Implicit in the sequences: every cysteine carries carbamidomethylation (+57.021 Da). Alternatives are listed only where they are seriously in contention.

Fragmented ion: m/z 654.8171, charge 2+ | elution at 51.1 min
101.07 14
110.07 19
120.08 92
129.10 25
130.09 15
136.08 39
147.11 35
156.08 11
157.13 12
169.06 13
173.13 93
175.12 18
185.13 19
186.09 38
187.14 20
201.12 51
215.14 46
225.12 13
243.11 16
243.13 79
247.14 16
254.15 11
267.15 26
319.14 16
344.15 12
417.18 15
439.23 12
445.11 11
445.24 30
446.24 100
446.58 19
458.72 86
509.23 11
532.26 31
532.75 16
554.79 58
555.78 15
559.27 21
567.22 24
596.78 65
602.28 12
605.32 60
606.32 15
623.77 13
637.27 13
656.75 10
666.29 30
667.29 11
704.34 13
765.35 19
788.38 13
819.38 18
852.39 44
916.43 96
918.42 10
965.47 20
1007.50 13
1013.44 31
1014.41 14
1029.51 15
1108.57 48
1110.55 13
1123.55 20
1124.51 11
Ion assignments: y1 +H (156.08), y2 +Y (319.14), y4 +TM[Oxidation] (567.22), y5 +V (666.29), y6 +V (765.35), y7 +S (852.39), y8 +L (965.47), y10 +GT (1123.55), b2 +GQ (186.09), b3 +G (243.11), b4 +T (344.15), b2-NH3 (169.06), b5-H2O (439.23), immonium Q (101.07), immonium H (110.07), immonium Y (136.08)
Best match: GQGTLSVVTM[Oxidation]YH 99%
Mods: oxidation on M10
Formula: C56H89N15O19S
Matched intensity: 19%
Backbone bonds with an ion: 9 of 11
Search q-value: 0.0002
Taxon: Homo sapiens
Precursor neutral mass: 1307.620 Da
Stretches of unproven order: G1-Q2, T9-M10

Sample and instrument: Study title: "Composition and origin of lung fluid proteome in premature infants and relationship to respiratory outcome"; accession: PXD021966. Sample origin: Homo sapiens. Tracheal aspirate supernatants and plasma reduced with DTT, alkylated with iodoacetamide, trypsin digested; label-free nanoUPLC (NanoAcquity) MS/MS on Q Exactive Plus; Protein Prospector quantitation. Experimental condition: material: tracheal aspirate; clinical group: intubated premature infant with lung injury. The proteins had been digested by trypsin. Fragmentation was carried out by HCD.